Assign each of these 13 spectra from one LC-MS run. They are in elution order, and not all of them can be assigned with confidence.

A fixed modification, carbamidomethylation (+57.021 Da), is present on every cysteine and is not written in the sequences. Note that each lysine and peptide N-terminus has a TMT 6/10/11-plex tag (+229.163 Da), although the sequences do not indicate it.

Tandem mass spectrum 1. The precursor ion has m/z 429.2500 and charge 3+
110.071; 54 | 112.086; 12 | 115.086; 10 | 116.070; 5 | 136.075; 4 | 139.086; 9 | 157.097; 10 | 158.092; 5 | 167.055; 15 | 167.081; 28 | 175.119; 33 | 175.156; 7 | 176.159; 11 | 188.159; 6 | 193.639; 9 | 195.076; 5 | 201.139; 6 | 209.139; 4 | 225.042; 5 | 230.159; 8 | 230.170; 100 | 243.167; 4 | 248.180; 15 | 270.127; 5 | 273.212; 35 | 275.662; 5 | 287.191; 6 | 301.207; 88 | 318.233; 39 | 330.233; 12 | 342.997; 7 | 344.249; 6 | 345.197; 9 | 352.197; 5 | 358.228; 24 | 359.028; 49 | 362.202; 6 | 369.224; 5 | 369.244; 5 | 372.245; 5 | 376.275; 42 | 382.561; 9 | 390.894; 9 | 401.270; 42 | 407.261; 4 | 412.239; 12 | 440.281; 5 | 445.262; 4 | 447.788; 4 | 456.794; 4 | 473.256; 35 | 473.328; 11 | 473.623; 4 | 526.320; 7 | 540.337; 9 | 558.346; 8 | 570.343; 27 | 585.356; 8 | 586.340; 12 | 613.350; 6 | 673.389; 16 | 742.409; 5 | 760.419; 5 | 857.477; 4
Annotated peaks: 376.28: y1 | 473.33: y2 | 673.39: y4 | 760.42: y5 | 857.48: y6 | 301.21: b1 | 526.32: b3 | 613.35: b4 | 742.41: y5-H2O | 412.24: b2-NH3 | 273.21: a1 | 401.27: a2 | 585.36: a4 | 230.17: tag ion
Proposed peptide: AQPSMS[Dehydrated]PK
Reliability: 85%
Theoretical neutral mass: 1284.7266 Da; Bond coverage: 6 of 7

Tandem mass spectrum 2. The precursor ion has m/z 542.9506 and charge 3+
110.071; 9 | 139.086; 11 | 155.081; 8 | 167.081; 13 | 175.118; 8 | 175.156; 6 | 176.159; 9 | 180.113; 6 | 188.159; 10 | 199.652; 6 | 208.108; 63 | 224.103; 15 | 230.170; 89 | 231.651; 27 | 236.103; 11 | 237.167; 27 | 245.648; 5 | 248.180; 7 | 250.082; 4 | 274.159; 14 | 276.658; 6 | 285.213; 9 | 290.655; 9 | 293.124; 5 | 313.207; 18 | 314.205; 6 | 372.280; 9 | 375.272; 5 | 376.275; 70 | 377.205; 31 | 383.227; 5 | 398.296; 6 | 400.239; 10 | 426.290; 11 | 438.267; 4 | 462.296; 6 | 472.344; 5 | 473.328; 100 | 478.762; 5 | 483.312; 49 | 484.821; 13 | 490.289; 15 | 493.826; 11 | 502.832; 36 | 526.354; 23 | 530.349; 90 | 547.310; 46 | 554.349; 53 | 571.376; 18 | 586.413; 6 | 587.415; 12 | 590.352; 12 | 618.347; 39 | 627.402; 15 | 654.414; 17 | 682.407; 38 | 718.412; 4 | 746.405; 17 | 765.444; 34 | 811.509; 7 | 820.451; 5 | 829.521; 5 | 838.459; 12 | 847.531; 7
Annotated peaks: 376.28: y1 | 473.33: y2 | 237.17: y2++ | 530.35: y3 | 627.40: y4 | 314.21: y4++ | 377.21: b1 | 490.29: b2 | 547.31: b3 | 618.35: b4 | 746.41: b5 | 426.29: b2-CH4SO | 483.31: b3-CH4SO | 554.35: b4-CH4SO | 682.41: b5-CH4SO | 462.30: a2 | 590.35: a4 | 718.41: a5 | 230.17: tag ion
Proposed peptide: M[Oxidation]IGAQSS[Phospho]PGPK
Reliability: 70%
Close rivals: M[Oxidation]IGAQS[Phospho]SPGPK (25%)

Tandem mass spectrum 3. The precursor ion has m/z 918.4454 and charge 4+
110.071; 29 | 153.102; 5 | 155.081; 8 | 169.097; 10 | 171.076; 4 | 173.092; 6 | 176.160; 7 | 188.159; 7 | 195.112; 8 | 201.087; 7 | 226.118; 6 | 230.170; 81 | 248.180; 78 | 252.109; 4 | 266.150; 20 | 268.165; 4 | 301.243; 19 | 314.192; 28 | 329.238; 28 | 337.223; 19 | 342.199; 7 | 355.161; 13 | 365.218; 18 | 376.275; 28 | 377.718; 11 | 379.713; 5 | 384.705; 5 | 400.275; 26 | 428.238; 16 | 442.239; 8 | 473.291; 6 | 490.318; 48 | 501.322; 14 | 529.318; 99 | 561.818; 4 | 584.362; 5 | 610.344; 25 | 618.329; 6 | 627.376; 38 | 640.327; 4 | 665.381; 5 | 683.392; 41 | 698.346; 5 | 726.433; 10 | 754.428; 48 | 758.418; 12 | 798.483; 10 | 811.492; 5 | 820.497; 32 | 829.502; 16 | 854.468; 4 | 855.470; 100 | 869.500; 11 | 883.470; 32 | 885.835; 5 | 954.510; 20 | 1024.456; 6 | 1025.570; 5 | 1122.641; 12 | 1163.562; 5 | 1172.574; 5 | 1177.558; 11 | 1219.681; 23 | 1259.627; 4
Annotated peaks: 376.28: y1 | 490.32: y2 | 627.38: y3 | 314.19: y3++ | 758.42: y4 | 379.71: y4++ | 855.47: y5 | 428.24: y5++ | 1025.57: y7 | 561.82: y8++ | 1219.68: y9 | 610.34: y9++ | 473.29: y2-NH3 | 226.12: internal-PGA | 266.15: internal-PPA | 268.17: internal-PAV | 355.16: internal-AEPG | 365.22: internal-PPAV | 110.07: imm(H) | 230.17: tag ion
Proposed peptide: ARVAEPGAEATS[Phospho]STGEESGSEHPPAVPMHNK selected as M+2
Reliability: 20%
Close rivals: ARVAEPGAEATSSTGEES[Phospho]GSEHPPAVPMHNK selected as M+2 (15%); ARVAEPGAEATSS[Phospho]TGEESGSEHPPAVPMHNK selected as M+2 (15%); ARVAEPGAEATSSTGEESGS[Phospho]EHPPAVPMHNK selected as M+2 (15%)

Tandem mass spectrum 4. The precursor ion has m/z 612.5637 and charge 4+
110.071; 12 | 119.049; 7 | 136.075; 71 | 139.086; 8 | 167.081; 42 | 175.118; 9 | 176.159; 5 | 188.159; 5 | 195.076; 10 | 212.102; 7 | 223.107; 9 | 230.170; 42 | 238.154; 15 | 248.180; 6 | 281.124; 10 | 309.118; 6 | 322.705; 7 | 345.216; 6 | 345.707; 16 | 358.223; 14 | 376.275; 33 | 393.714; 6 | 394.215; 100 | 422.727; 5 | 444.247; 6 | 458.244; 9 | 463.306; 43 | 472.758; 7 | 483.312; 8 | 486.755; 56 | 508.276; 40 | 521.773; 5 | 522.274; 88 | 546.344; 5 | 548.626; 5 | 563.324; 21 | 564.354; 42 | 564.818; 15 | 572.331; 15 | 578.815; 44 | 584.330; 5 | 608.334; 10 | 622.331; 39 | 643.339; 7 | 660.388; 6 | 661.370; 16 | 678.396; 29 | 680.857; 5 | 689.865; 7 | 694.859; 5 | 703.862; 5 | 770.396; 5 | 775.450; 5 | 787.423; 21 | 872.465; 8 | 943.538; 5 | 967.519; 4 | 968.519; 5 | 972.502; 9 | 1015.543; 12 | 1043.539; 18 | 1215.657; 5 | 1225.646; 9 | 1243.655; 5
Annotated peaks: 376.28: y1 | 463.31: y2 | 564.35: y3 | 678.40: y4 | 775.45: y5 | 787.42: b5 | 394.22: b5++ | 422.73: b6++ | 458.24: b7++ | 972.50: b8 | 486.76: b8++ | 1043.54: b9 | 522.27: b9++ | 578.82: b10++ | 1243.66: b11 | 622.33: b11++ | 546.34: y3-H2O | 660.39: y4-H2O | 661.37: y4-NH3 | 943.54: y7-H2O | 584.33: b3-NH3 | 770.40: b5-NH3 | 1225.65: b11-H2O | 1015.54: a9 | 1215.66: a11 | 212.10: internal-PN | 136.08: imm(Y) | 230.17: tag ion
Proposed peptide: RSQAN[Deamidated]GAGALSY[Phospho]VSPNTSK
Reliability: 80%
Close rivals: RSQ[Deamidated]ANGAGALSY[Phospho]VSPNTSK (5%)

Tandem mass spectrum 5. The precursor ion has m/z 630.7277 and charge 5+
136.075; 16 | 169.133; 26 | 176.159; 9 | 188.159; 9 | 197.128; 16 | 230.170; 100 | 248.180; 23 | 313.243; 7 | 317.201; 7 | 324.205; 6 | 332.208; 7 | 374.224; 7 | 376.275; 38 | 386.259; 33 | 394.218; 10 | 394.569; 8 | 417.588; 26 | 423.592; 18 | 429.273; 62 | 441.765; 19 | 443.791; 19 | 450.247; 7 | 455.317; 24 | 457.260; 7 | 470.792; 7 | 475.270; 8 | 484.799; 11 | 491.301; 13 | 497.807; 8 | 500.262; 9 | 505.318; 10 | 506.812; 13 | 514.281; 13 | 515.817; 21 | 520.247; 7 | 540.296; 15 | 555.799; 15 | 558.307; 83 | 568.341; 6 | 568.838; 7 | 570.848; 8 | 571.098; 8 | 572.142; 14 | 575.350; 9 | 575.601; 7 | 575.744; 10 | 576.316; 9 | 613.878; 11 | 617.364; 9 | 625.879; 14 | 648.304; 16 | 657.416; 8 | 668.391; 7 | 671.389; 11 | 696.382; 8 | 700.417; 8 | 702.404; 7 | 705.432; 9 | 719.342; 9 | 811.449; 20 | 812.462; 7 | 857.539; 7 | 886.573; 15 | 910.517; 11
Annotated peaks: 376.28: y1 | 491.30: y2 | 324.21: y3++ | 857.54: y5 | 429.27: y5++ | 450.25: y9+++ | 317.20: b1 | 374.22: b2 | 475.27: b3 | 576.32: b4 | 515.82: b6++ | 613.88: b8++ | 470.79: y6-H3PO4++ | 625.88: y9-H3PO4++ | 457.26: b3-H2O | 558.31: b4-H2O | 506.81: b6-H2O++ | 657.42: internal-TTPK | 230.17: tag ion
Proposed peptide: SGTTPKPVINS[Phospho]T[Phospho]PGRT[Phospho]PLRDK
Reliability: 55%
Close rivals: SGTT[Phospho]PKPVINST[Phospho]PGRT[Phospho]PLRDK (30%); SGTT[Phospho]PKPVINS[Phospho]TPGRT[Phospho]PLRDK (5%)

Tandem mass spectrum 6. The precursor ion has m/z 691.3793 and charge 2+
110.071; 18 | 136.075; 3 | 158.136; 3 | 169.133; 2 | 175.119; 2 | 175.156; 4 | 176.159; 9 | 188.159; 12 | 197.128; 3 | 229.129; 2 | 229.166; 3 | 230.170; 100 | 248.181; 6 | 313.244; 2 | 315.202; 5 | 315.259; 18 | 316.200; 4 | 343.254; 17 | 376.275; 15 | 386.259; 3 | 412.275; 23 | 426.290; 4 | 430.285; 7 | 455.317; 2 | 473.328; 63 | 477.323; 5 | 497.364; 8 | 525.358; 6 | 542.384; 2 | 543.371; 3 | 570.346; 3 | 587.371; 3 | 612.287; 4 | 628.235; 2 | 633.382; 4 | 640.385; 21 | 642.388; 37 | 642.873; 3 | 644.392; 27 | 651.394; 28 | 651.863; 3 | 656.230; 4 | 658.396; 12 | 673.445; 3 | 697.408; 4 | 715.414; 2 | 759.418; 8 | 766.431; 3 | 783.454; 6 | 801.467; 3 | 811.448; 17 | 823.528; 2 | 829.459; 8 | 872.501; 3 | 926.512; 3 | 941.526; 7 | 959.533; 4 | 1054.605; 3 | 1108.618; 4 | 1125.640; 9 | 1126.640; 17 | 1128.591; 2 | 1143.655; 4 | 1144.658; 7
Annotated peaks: 376.28: y1 | 473.33: y2 | 587.37: y3 | 644.39: y4 | 759.42: y5 | 872.50: y6 | 343.25: b1 | 455.32: y2-H2O | 570.35: y3-NH3 | 941.53: y7-H3PO4 | 412.28: b2-H3PO4 | 525.36: b3-H3PO4 | 640.39: b4-H3PO4 | 697.41: b5-H3PO4 | 811.45: b6-H3PO4 | 315.26: a1 | 642.39: precursor-H3PO4++ | 230.17: tag ion
Proposed peptide: LS[Phospho]LDGNPK
Reliability: 99%
Theoretical neutral mass: 1380.7420 Da; Bond coverage: 7 of 7

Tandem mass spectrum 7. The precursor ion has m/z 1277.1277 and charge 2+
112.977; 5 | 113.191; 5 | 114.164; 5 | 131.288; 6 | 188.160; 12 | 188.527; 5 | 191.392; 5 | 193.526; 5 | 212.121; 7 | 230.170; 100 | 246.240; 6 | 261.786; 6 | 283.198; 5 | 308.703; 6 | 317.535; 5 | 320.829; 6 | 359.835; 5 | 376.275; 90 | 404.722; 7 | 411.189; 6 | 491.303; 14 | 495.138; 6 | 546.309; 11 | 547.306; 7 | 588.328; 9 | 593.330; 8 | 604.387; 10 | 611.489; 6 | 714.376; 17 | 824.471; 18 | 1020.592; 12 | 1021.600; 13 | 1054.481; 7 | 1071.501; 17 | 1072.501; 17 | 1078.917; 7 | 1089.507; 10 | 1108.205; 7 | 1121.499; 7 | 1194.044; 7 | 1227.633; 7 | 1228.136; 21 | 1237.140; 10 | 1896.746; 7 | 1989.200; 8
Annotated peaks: 376.28: y1 | 491.30: y2 | 604.39: y3 | 824.47: y5 | 1020.59: y7 | 588.33: b3 | 1089.51: b9 | 714.38: b5-H2O | 1071.50: b9-H2O | 1227.63: precursor-H3PO4++ | 230.17: tag ion | 1021.60: y7 M+1 | 1072.50: b9-H2O M+1 | 1228.14: precursor-H3PO4++ M+1
Proposed peptide: SDRGSGQGDS[Phospho]LYPVGYLDK selected as M+1
Reliability: 60%
Close rivals: SDRGSGQGDSLY[Phospho]PVGYLDK selected as M+1 (20%); SDRGS[Phospho]GQGDSLYPVGYLDK selected as M+1 (10%)

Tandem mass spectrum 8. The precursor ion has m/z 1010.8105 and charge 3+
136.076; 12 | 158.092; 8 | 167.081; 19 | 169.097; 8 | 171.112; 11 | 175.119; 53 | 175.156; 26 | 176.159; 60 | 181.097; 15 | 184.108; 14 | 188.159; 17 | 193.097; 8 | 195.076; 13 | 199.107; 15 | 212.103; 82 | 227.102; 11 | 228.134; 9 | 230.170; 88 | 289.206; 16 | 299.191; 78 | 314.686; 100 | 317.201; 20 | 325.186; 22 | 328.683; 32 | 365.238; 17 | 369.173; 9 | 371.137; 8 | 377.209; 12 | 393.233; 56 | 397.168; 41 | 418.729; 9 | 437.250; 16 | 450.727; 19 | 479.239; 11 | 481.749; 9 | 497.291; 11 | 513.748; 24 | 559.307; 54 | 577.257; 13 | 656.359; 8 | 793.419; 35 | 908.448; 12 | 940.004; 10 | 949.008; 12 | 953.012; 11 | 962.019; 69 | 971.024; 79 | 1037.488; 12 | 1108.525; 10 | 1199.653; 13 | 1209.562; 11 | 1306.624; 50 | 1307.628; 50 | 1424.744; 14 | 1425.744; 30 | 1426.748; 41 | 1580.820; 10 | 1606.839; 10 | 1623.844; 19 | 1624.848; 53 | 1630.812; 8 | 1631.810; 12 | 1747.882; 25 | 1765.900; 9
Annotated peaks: 175.12: y1 | 437.25: y3 | 793.42: y6 | 908.45: y7 | 1037.49: y8 | 1108.53: y9 | 1209.56: y10 | 1306.62: y11 | 1630.81: y14 | 393.23: b1 | 158.09: y1-NH3 | 559.31: b3-H3PO4 | 656.36: b4-H3PO4 | 365.24: a1 | 325.19: internal-PNL | 136.08: imm(Y) | 230.17: tag ion | 1307.63: y11 M+1 | 1631.81: y14 M+1
Proposed peptide: YPS[Phospho]PPM[Oxidation]GSVSAPNLPTAEDNLEYVR selected as M+1
Reliability: 99%
Theoretical neutral mass: 3028.4092 Da; Bond coverage: 10 of 24

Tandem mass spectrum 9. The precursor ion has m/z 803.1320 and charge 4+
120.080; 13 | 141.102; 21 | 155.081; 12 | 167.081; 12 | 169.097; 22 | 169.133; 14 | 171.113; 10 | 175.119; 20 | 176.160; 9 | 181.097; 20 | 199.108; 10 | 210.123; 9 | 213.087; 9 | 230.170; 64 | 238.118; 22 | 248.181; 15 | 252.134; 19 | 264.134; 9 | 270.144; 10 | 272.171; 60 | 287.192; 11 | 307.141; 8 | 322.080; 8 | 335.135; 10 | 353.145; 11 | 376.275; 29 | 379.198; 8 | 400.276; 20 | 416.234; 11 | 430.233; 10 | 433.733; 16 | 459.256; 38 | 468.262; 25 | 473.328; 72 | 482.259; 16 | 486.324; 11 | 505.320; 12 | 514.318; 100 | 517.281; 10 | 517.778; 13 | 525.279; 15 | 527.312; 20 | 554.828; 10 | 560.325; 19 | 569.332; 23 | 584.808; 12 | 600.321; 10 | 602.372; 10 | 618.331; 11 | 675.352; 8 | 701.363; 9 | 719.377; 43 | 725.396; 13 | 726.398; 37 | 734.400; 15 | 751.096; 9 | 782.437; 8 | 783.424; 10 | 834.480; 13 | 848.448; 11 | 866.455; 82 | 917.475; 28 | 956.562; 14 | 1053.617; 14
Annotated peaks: 175.12: y1 | 272.17: y2 | 287.19: b1 | 400.28: b2 | 514.32: b3 | 726.40: b5 | 783.42: b6 | 525.28: y5-H3PO4 | 569.33: y9-H3PO4++ | 866.46: b7-H3PO4 | 486.32: a3 | 120.08: imm(F) | 230.17: tag ion
Proposed peptide: GLNPDGT[Phospho]PALSTLGGFS[Phospho]PASKPSS[Phospho]PR
Reliability: 55%
Close rivals: GLNPDGT[Phospho]PALSTLGGFS[Phospho]PASKPS[Phospho]SPR (10%); GLNPDGT[Phospho]PALST[Phospho]LGGFSPASKPSS[Phospho]PR (10%); GLNPDGT[Phospho]PALS[Phospho]TLGGFSPASKPSS[Phospho]PR (10%)

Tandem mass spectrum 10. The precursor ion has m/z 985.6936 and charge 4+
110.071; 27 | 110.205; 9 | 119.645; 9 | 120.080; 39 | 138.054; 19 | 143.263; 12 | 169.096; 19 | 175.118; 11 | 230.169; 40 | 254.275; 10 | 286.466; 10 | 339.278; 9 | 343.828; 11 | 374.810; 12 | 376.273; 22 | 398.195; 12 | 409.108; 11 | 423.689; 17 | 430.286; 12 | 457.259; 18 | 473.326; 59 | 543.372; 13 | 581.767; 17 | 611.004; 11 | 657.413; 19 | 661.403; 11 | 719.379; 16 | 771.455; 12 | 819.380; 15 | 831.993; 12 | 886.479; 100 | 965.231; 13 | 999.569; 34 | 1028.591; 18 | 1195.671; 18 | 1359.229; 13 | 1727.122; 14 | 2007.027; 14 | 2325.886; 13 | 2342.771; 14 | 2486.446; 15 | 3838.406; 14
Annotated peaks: 376.27: y1 | 473.33: y2 | 661.40: y4 | 430.29: b2 | 543.37: b3 | 657.41: b4 | 771.46: b5 | 886.48: b6 | 999.57: b7 | 120.08: imm(F) | 230.17: tag ion
Proposed peptide: LSLNNDIFEANS[Phospho]DS[Phospho]DQQS[Phospho]ETKEDTSPK
Reliability: 20%
Close rivals: LSLNNDIFEANS[Phospho]DS[Phospho]DQQSET[Phospho]KEDTSPK (15%); LSLNNDIFEANS[Phospho]DSDQQS[Phospho]ET[Phospho]KEDTSPK (15%); LSLNNDIFEANSDS[Phospho]DQQS[Phospho]ET[Phospho]KEDTSPK (10%)

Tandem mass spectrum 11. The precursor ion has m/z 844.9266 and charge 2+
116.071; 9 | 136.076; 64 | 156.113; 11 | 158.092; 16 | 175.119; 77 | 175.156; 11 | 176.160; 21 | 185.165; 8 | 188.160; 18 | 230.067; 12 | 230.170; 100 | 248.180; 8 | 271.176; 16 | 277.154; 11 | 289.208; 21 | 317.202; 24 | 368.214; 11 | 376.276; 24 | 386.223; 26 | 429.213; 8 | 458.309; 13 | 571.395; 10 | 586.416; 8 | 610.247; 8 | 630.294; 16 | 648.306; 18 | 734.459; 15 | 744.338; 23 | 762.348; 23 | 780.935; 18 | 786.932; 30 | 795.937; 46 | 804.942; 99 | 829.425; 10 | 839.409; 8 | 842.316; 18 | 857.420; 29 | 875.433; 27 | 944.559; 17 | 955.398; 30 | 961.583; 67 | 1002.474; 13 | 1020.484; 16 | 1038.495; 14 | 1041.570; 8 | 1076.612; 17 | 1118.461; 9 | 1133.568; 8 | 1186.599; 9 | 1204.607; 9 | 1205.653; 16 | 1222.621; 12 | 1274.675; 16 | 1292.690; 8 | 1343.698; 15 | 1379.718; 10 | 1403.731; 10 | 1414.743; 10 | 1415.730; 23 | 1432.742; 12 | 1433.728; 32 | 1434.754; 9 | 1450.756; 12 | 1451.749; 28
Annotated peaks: 175.12: y1 | 458.31: y4 | 571.40: y5 | 734.46: y6 | 961.58: y8 | 1076.61: y9 | 1205.65: y10 | 317.20: b1 | 842.32: b5 | 955.40: b6 | 1118.46: b7 | 158.09: y1-NH3 | 271.18: y2-NH3 | 944.56: y8-NH3 | 1274.68: y11-H3PO4 | 386.22: b2-H3PO4 | 630.29: b4-H3PO4 | 744.34: b5-H3PO4 | 857.42: b6-H3PO4 | 1020.48: b7-H3PO4 | 1133.57: b8-H3PO4 | 1204.61: b9-H3PO4 | 289.21: a1 | 795.94: precursor-H3PO4++ | 277.15: internal-LY | 136.08: imm(Y) | 230.17: tag ion
Proposed peptide: SS[Phospho]EDNLYLAVLR
Reliability: 98%
Theoretical neutral mass: 1687.8385 Da; Bond coverage: 9 of 11; Termini: one end was not made by the enzyme

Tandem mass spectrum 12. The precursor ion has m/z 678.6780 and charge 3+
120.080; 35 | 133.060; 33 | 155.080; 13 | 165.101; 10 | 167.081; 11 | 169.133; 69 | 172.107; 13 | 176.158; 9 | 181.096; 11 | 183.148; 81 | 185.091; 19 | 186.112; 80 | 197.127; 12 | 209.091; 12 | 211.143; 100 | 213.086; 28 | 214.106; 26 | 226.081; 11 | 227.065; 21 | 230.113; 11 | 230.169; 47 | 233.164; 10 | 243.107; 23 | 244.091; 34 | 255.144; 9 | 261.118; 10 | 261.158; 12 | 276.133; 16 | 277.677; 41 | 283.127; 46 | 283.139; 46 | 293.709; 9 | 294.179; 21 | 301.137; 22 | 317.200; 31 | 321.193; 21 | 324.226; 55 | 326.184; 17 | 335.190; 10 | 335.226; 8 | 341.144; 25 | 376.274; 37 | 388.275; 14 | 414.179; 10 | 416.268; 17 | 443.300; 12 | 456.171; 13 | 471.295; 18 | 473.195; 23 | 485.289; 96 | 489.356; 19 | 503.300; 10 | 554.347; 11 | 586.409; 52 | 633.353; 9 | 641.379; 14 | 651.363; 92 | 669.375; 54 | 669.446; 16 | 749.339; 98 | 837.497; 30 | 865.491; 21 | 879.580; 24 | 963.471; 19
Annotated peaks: 133.06: y1 | 261.12: y2 | 473.20: y4 | 317.20: b1 | 416.27: b2 | 503.30: b3 | 963.47: b7 | 243.11: y2-H2O | 244.09: y2-NH3 | 456.17: y4-NH3 | 485.29: b3-H2O | 669.38: b5-H3PO4 | 749.34: b5-H2O | 865.49: b7-H3PO4 | 388.28: a2 | 294.18: internal-PVP | 324.23: internal-PLL | 341.14: internal-QPD | 471.30: internal-PLLF | 120.08: imm(F) | 230.17: tag ion
Proposed peptide: SVSPS[Phospho]PVPLLFQPDQN
Reliability: 70%
Close rivals: SVS[Phospho]PSPVPLLFQPDQN (30%)

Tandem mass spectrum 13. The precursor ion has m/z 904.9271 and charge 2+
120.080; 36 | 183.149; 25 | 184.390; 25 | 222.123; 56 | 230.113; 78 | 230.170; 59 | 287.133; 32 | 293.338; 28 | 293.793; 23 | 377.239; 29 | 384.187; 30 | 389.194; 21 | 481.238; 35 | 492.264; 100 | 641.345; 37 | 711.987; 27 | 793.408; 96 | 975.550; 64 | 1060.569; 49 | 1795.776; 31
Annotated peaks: 230.11: y2 | 287.13: y3 | 384.19: y4 | 481.24: y5 | 377.24: b1 | 492.26: b2 | 793.41: b5 | 1060.57: b8 | 120.08: imm(F) | 230.17: tag ion
Proposed peptide: FDPFGPIGTS[Phospho]PPGPN
Reliability: 98%
Theoretical neutral mass: 1807.8385 Da; Bond coverage: 8 of 14; Termini: one end was not made by the enzyme

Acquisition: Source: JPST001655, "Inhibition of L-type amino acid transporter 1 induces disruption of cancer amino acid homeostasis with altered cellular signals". Organism(s): Homo sapiens. Conditions of this sample: material: biliary tract cancer cells; strain: KKU-213; time: 30 min; extract: Fe(III)-IMAC phosphopeptide enrichment. Digestion protease: trypsin. Spectra from Q Exactive.